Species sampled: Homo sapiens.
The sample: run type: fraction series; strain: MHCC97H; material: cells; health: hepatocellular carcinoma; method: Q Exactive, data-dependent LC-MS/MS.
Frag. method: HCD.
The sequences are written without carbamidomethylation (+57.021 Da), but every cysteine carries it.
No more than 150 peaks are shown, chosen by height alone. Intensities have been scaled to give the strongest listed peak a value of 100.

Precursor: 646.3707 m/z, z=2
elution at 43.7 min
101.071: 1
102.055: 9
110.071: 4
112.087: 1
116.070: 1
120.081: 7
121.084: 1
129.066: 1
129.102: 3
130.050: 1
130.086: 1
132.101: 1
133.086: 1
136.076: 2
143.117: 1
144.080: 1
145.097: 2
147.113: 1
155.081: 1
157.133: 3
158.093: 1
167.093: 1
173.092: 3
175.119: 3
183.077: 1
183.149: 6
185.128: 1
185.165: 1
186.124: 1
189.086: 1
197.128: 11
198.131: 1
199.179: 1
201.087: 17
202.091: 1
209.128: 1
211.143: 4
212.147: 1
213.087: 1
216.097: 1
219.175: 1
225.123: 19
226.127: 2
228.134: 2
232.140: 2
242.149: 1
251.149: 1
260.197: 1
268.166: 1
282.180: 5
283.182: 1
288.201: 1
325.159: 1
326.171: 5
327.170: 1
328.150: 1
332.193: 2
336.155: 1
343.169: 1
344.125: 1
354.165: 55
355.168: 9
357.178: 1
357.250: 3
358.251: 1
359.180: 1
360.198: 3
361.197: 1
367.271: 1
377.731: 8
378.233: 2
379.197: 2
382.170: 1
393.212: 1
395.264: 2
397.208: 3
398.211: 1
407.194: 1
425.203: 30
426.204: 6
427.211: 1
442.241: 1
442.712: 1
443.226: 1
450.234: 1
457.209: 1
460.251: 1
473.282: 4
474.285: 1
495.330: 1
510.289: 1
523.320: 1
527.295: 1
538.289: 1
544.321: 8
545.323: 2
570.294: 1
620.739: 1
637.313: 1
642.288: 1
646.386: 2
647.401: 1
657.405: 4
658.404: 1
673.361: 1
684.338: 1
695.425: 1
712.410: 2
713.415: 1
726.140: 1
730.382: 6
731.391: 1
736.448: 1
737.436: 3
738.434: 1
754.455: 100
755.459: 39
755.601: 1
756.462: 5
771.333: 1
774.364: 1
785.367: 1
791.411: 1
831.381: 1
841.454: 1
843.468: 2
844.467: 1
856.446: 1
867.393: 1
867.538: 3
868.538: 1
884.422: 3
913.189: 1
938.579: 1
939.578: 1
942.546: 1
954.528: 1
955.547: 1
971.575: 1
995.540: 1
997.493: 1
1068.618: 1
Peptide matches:
1. [-17.0265]-QIEAIPLALQGR (prob. 99%)
Formula: C58H98N16O17; Intensity explained: 84%; From protein: Probable ATP-dependent RNA helicase DDX47 (DDX47, Q9H0S4); Residues: 51-62; Order not fixed by the main ion series: Q1-I2
Assignments: {"101.071": "Imm-Q", "102.055": "Imm-E", "112.087": "Imm-R-NH3", "157.133": "int(AI-CO)", "158.093": "y1-NH3", "173.092": "int(EA-CO)", "175.119": "y1", "183.077": "int(EA-H2O)", "183.149": "int(IP-CO)", "185.128": "int(AI)", "197.128": "a2", "198.131": "a2 13C", "201.087": "int(EA)", "202.091": "int(EA) 13C", "211.143": "int(IP)", "212.147": "int(IP) 13C", "225.123": "b2", "226.127": "b2 13C", "232.140": "y2", "242.149": "int(LQ)", "282.180": "int(AIP)", "283.182": "int(AIP) 13C", "326.171": "a3", "336.155": "b3-H2O", "343.169": "y3-NH3", "354.165": "b3", "355.168": "b3 13C", "360.198": "y3", "377.731": "y7++", "378.233": "y7++ 13C", "395.264": "int(AIPL)", "397.208": "a4", "398.211": "a4 13C", "407.194": "b4-H2O", "425.203": "b4", "426.204": "b4 13C", "427.211": "b4 13C2", "473.282": "y4", "474.285": "y4 13C", "510.289": "a5", "523.320": "int(PLALQ)", "527.295": "y5-NH3", "538.289": "b5", "544.321": "y5", "545.323": "y5 13C", "657.405": "y6", "658.404": "y6 13C", "737.436": "y7-NH3", "738.434": "y7-NH3 13C", "754.455": "y7", "755.459": "y7 13C", "756.462": "y7 13C2", "867.538": "y8", "868.538": "y8 13C", "938.579": "y9", "939.578": "y9 13C"}